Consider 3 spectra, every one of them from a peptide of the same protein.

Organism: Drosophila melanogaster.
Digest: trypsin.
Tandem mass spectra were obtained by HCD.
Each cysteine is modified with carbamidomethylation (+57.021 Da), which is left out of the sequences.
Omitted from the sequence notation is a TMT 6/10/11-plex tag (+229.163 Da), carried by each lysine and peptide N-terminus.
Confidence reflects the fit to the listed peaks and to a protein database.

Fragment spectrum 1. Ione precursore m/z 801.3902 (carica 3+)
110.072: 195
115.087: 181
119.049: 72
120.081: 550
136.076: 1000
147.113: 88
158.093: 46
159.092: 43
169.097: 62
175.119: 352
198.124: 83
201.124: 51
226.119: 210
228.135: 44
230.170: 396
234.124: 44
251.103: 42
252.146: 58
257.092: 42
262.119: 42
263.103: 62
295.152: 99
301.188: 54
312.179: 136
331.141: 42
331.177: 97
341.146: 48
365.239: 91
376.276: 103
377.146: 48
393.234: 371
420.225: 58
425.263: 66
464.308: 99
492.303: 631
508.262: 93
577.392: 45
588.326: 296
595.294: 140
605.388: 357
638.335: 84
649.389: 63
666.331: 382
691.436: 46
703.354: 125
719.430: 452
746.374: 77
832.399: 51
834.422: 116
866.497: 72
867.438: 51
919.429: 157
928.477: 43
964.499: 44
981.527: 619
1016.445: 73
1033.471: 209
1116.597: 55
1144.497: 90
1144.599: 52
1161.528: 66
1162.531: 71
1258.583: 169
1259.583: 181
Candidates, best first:
#1 YVINFDYPQNSEDYIHR - 0.99
Peak assignments:
  110.072 H immonium
  120.081 F immonium
  136.076 Y immonium
  158.093 y1-NH3
  175.119 y1
  198.124 int(PQ-CO)
  226.119 int(PQ)
  228.135 int(IN)
  230.170 intact tag
  234.124 int(NF-CO)
  262.119 int(NF)
  263.103 int(FD)
  295.152 y2-NH3
  312.179 y2
  365.239 a1
  377.146 int(NFD)
  393.234 b1
  425.263 y3
  464.308 a2
  492.303 b2
  577.392 a3
  588.326 y4
  605.388 b3
  691.436 a4
  703.354 y5
  719.430 b4
  832.399 y6
  866.497 b5
  919.429 y7
  964.499 b6-NH3
  981.527 b6
  1016.445 y8-NH3
  1033.471 y8
  1116.597 a7
  1144.497 y9-NH3
  1144.599 b7
  1161.528 y9
  1162.531 y9 M+1
  1258.583 y10
  1259.583 y10 M+1

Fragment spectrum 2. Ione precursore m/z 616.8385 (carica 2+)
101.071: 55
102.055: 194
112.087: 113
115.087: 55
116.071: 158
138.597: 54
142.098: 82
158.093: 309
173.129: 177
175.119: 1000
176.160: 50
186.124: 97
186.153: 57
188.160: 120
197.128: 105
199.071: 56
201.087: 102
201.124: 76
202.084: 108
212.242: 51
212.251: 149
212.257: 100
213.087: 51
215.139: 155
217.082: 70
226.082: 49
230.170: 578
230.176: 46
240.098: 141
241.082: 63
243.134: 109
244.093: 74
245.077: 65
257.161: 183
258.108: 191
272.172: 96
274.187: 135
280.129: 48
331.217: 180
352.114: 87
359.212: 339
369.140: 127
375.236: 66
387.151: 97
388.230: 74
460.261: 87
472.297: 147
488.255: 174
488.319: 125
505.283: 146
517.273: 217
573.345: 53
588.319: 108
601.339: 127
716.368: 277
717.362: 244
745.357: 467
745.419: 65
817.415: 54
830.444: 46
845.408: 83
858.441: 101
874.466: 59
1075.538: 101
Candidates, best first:
#1 EEQEITVR - 0.99
Peak assignments:
  101.071 Q immonium
  102.055 E immonium
  112.087 R-NH3 immonium
  158.093 y1-NH3
  175.119 y1
  230.170 intact tag
  257.161 y2-NH3
  274.187 y2
  331.217 a1
  359.212 b1
  369.140 int(EQE-H2O)
  375.236 y3
  387.151 int(EQE)
  460.261 a2
  488.255 b2
  488.319 y4
  588.319 a3
  717.362 a4
  745.357 b4
  745.419 y6
  830.444 a5
  858.441 b5
  874.466 y7

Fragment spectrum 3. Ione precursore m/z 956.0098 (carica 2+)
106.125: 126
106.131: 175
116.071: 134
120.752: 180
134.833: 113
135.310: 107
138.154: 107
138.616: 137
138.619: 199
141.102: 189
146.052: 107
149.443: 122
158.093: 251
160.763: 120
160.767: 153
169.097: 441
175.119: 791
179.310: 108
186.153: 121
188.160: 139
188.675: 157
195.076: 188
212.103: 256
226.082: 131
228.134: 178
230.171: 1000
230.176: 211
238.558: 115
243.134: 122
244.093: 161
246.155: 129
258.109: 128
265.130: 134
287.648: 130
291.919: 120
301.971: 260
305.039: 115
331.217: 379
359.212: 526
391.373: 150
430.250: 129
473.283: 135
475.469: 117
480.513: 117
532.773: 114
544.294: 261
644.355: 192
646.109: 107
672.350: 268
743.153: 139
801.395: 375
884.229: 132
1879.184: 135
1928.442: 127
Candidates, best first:
#1 EANQEINPALENLAR - 0.99
Peak assignments:
  158.093 y1-NH3
  175.119 y1
  230.171 intact tag
  246.155 y2
  331.217 a1
  359.212 b1
  430.250 b2
  473.283 y4
  544.294 b3
  644.355 a4
  672.350 b4
  801.395 b5

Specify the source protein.
ATP-dependent RNA helicase p62 (Rm62, P19109).

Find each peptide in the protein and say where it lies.
EEQEITVR (266-273), YVINFDYPQNSEDYIHR (601-617), EANQEINPALENLAR (651-665).

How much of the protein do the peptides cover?
The covered part amounts to 40 of 719 residues (6%).